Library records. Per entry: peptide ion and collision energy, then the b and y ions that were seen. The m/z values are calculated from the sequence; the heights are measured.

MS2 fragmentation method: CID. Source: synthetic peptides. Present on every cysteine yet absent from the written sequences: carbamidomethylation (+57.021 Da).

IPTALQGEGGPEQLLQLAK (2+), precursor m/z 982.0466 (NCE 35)
312.192 14 b3
331.234 55 y3
383.229 134 b4
459.293 100 y4
496.313 109 b5
520.311 7 y9^2
548.822 2 y10^2
572.377 121 y5
577.332 3 y11^2
624.372 263 b6
681.393 59 b7
685.461 103 y6
734.394 46 y14^2
790.936 44 y15^2
810.436 290 b8
813.519 90 y7
826.454 40 y16^2
867.457 138 b9
876.978 36 y17^2
924.479 155 b10
925.505 463 y18^2
942.562 17 y8
1021.531 12 b11
1039.615 292 y9
1096.636 363 y10
1150.574 75 b12
1153.658 839 y11
1278.632 111 b13
1282.700 196 y12
1339.722 999 y13
1391.717 117 b14
1467.780 259 y14
1504.801 149 b15
1580.864 135 y15
1632.859 127 b16
1651.901 54 y16
1745.943 89 b17
1752.949 43 y17
1816.980 37 b18
1850.002 1 y18

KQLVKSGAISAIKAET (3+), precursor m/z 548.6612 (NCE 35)
185.626 14 b3^2
224.624 14 y4^2
316.684 7 y6^2
342.724 34 b6^2
406.753 36 b8^2
416.742 6 y8^2
469.313 10 b4
480.772 30 y10^2
506.811 38 b10^2
542.330 6 b11^2
561.324 316 y5
588.335 75 y12^2
597.408 144 b5
598.872 273 b12^2
632.361 320 y6
637.869 80 y13^2
662.919 90 b13^2
684.440 72 b6
694.411 380 y14^2
719.393 999 y7
741.462 68 b7
758.441 720 y15^2
762.959 493 b15^2
812.499 105 b8
832.477 142 y8
903.515 21 y9
925.583 72 b9
960.536 34 y10
1012.615 8 b10
1047.568 60 y11
1083.652 20 b11
1175.663 17 y12
1196.736 34 b12
1274.731 6 y13
1324.831 1 b13
1387.816 1 y14

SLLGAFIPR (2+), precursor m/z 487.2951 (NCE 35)
175.119 18 y1
201.123 423 b2
272.172 463 y2
302.184 4 y5^2
314.207 334 b3
330.695 4 y6^2
371.229 97 b4
385.256 336 y3
387.237 767 y7^2
442.266 445 b5
443.779 15 y8^2
532.324 799 y4
589.334 215 b6
603.361 225 y5
660.383 999 y6
702.419 301 b7
773.467 784 y7
799.471 10 b8

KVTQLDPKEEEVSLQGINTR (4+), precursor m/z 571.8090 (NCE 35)
165.113 1 b3^2
175.119 20 y1
228.171 14 b2
229.142 8 b4^2
252.150 22 y4^2
276.167 35 y2
280.661 40 y5^2
304.183 5 b8^3
329.218 58 b3
343.198 27 b6^2
344.690 132 y6^2
347.198 8 b9^3
390.210 269 y3
390.212 269 b10^3
401.233 161 y7^2
433.226 22 b11^3
444.749 37 y8^2
457.277 36 b4
466.249 31 b12^3
494.283 39 y9^2
501.598 46 y13^3
503.294 198 y4
520.293 22 b9^2
532.954 112 b14^3
533.949 251 y14^3
560.315 940 y5
570.361 1 b5
575.640 30 b15^3
584.814 43 b10^2
594.648 166 b16^3
623.325 71 y11^2
632.342 197 b17^3
649.335 187 b11^2
652.673 60 y17^3
670.357 113 b18^3
685.388 255 b6
686.355 130 y18^3
688.374 520 y6
698.870 533 b12^2
704.039 77 b19^3
719.378 346 y19^3
742.386 999 b13^2
751.894 34 y13^2
782.441 25 b7
798.928 546 b14^2
801.458 62 y7
862.957 225 b15^2
888.490 14 y8
891.468 285 b16^2
910.536 4 b8
914.476 18 y16^2
948.010 15 b17^2
978.505 5 y17^2
987.558 5 y9
1039.578 2 b9
1055.555 1 b19^2
1078.563 1 y19^2
1168.621 1 b10
1396.732 1 b12

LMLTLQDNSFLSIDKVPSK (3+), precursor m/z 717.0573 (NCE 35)
234.145 2 y2
245.132 76 b2
331.198 28 y3
337.198 1 y6^2
358.216 41 b3
393.740 4 y7^2
430.266 15 y4
437.256 18 y8^2
459.264 40 b4
493.798 8 y9^2
558.361 25 y5
567.332 10 y10^2
572.348 57 b5
610.848 10 y11^2
667.869 54 y12^2
673.388 80 y6
700.406 66 b6
725.383 56 y13^2
786.472 11 y7
789.412 293 y14^2
815.433 12 b7
845.954 265 y15^2
860.453 16 b15^2
873.504 14 y8
896.478 585 y16^2
909.987 16 b16^2
929.476 15 b8
953.020 999 y17^2
958.514 21 b17^2
986.588 13 y9
1002.030 23 b18^2
1016.508 7 b9
1018.540 75 y18^2
1163.577 5 b10
1220.688 3 y11
1276.661 3 b11
1334.731 5 y12
1363.693 2 b12
1449.758 1 y13
1577.817 1 y14
1591.804 1 b14

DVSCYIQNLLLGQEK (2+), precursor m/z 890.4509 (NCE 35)
276.155 47 y2
302.135 9 b3
404.214 86 y3
461.235 999 y4
462.165 121 b4
574.320 745 y5
578.340 8 y10^2
625.229 113 b5
659.872 11 y11^2
687.404 530 y6
738.313 291 b6
739.887 223 y12^2
783.403 405 y13^2
800.488 245 y7
832.937 19 y14^2
866.371 194 b7
914.531 572 y8
980.414 90 b8
1042.589 721 y9
1093.498 362 b9
1155.673 389 y10
1206.582 508 b10
1318.737 256 y11
1319.666 813 b11
1376.688 162 b12
1478.767 35 y12
1504.746 137 b13
1565.799 35 y13
1633.789 102 b14

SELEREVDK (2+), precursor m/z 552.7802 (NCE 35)
217.082 197 b2
262.140 235 y2
308.158 1 b5^2
323.680 12 y5^2
330.166 52 b3
361.208 147 y3
372.680 9 b6^2
388.201 13 y6^2
422.214 3 b7^2
444.743 731 y7^2
459.209 34 b4
479.727 7 b8^2
490.251 49 y4
509.264 86 y8^2
615.310 59 b5
646.352 235 y5
744.352 307 b6
775.394 199 y6
843.421 553 b7
888.479 288 y7
958.448 999 b8
1017.521 5 y8

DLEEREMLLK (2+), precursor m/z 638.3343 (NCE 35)
229.118 25 b2
260.197 111 y2
317.186 1 y5^2
322.156 1 b5^2
358.161 24 b3
373.281 48 y3
386.677 3 b6^2
395.236 24 y6^2
452.197 20 b7^2
459.758 278 y7^2
487.203 16 b4
504.321 121 y4
508.740 54 b8^2
524.279 85 y8^2
565.282 22 b9^2
580.821 999 y9^2
633.364 8 y5
643.305 23 b5
772.347 197 b6
789.465 97 y6
903.388 221 b7
918.508 60 y7
1016.472 642 b8
1047.550 70 y8
1129.556 689 b9
1160.634 1 y9

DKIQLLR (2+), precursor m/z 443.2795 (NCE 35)
175.119 53 y1
244.129 223 b2
288.203 87 y2
356.224 3 b6^2
357.213 212 b3
385.766 702 y6^2
401.287 137 y3
485.272 18 b4
529.346 690 y4
598.356 31 b5
642.430 999 y5
711.440 50 b6

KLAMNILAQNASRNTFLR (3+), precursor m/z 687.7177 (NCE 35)
218.139 1 y3^2
242.186 11 b2
288.203 17 y2
313.223 13 b3
428.260 10 b8^2
435.271 15 y3
444.264 16 b4
447.251 9 y7^2
482.770 8 y8^2
492.289 3 b9^2
536.319 12 y4
539.791 36 y9^2
549.310 21 b10^2
558.307 20 b5
603.821 44 y10^2
628.345 28 b12^2
639.339 154 y11^2
650.362 38 y5
671.391 100 b6
695.881 105 y12^2
752.423 148 y13^2
763.417 16 b14^2
784.475 42 b7
806.463 12 y6
809.445 278 y14^2
855.512 11 b8
874.965 285 y15^2
887.475 23 b16^2
893.495 9 y7
910.483 999 y16^2
944.017 54 b17^2
964.532 10 y8
967.025 888 y17^2
983.571 9 b9
1078.575 5 y9
1097.614 4 b10
1168.651 3 b11
1206.634 2 y10
1255.683 1 b12
1277.671 3 y11
1626.874 1 b15

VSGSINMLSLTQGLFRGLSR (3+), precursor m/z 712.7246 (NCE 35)
216.632 2 y4^2
244.129 6 b3
262.151 3 y2
294.682 7 y5^2
331.161 28 b4
368.217 12 y6^2
375.235 3 y3
424.759 11 y7^2
432.257 8 y4
444.245 38 b5
453.269 43 y8^2
517.299 45 y9^2
558.288 26 b6
567.823 112 y10^2
588.358 7 y5
624.365 57 y11^2
667.881 310 y12^2
689.329 47 b7
724.423 480 y13^2
735.426 6 y6
789.943 273 y14^2
802.413 47 b8
846.964 999 y15^2
848.510 412 y7
852.959 17 b16^2
881.469 5 b17^2
889.445 10 b9
903.506 381 y16^2
905.532 17 y8
938.011 16 b18^2
947.022 200 y17^2
981.527 13 b19^2
1002.529 13 b10
1033.590 2 y9
1103.577 3 b11
1134.638 2 y10
1231.635 2 b12
1288.657 2 b13
1548.809 1 b15
1578.878 1 y14
1692.921 1 y15

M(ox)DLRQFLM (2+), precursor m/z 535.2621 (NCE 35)
150.058 4 y1
263.070 132 b2
263.142 132 y2
330.660 5 b5^2
376.154 488 b3
404.195 274 b6^2
404.231 274 y6^2
410.211 28 y3
460.737 999 b7^2
538.269 2 y4
660.313 55 b5
694.370 557 y5
807.382 367 b6
807.455 367 y6
920.466 409 b7
922.482 11 y7

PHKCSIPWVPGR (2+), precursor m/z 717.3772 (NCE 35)
232.140 5 y2
235.119 214 b2
329.193 502 y3
356.200 12 y6^2
362.184 7 b6^2
363.214 121 b3
412.742 7 y7^2
428.262 92 y4
456.259 7 y8^2
523.245 57 b4
536.274 16 y9^2
553.284 12 b9^2
600.321 546 y10^2
601.811 20 b10^2
610.277 70 b5
614.341 70 y5
668.851 497 y11^2
711.394 999 y6
723.361 88 b6
820.413 26 b7
824.478 109 y7
911.510 232 y8
1006.493 76 b8
1071.540 598 y9
1105.561 655 b9
1199.635 441 y10
1202.614 19 b10
1259.635 29 b11
1336.694 2 y11

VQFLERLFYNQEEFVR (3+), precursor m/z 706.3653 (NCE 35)
211.132 16 y3^2
228.134 45 b2
274.187 8 y2
340.174 4 y5^2
375.203 28 b3
387.219 8 b6^2
404.203 2 y6^2
421.256 24 y3
443.761 20 b7^2
461.225 16 y7^2
488.287 11 b4
517.295 26 b8^2
542.757 53 y8^2
550.298 47 y4
598.827 33 b9^2
616.291 157 y9^2
655.848 34 b10^2
672.833 3 y10^2
679.341 191 y5
719.878 33 b11^2
750.883 29 y11^2
773.430 10 b6
784.399 31 b12^2
807.400 33 y6
815.405 79 y12^2
848.920 12 b13^2
871.947 160 y13^2
886.515 27 b7
921.442 47 y7
922.454 37 b14^2
945.481 999 y14^2
971.989 30 b15^2
1009.510 24 y15^2
1033.583 33 b8
1084.506 48 y8
1196.646 18 b9
1231.574 10 y9
1310.689 5 b10
1438.748 1 b11